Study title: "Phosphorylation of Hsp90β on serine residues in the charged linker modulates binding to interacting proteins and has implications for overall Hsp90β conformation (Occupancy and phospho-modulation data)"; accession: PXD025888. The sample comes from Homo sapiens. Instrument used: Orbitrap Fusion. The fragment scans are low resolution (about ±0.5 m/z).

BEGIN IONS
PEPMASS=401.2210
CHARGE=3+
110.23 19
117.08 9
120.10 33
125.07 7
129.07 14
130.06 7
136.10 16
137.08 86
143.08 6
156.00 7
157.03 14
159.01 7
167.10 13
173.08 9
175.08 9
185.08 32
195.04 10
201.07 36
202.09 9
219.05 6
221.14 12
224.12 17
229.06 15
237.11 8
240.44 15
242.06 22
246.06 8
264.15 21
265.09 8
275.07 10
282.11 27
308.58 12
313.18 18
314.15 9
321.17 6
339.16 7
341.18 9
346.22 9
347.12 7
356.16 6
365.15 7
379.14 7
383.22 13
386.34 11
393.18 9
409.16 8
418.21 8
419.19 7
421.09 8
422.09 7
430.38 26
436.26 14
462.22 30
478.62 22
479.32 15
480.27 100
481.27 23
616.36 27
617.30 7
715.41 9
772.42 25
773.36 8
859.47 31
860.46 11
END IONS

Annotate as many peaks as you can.
185.08 [y1], 282.11 [y2], 383.22 [y3], 480.27 [y4], 616.36 [y5], 308.58 [y5 2+], 715.41 [y6], 772.42 [y7], 859.47 [y8], 430.38 [y8 2+], 478.62 [y9 2+], 246.06 [b2], 167.10 [y1-H2O], 264.15 [y2-H2O], 365.15 [y3-H2O], 462.22 [y4-H2O], 229.06 [b2-NH3], 481.27 [y4 13C], 617.30 [y5 13C], 773.36 [y7 13C], 860.46 [y8 13C]

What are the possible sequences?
{"MNPSGVK[+8.0142]PTPR[+10.0083]": "99%"}

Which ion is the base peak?
The ion observed at m/z 480.27 is y4. It represents the last 4 residues (PTPR), charge 1+.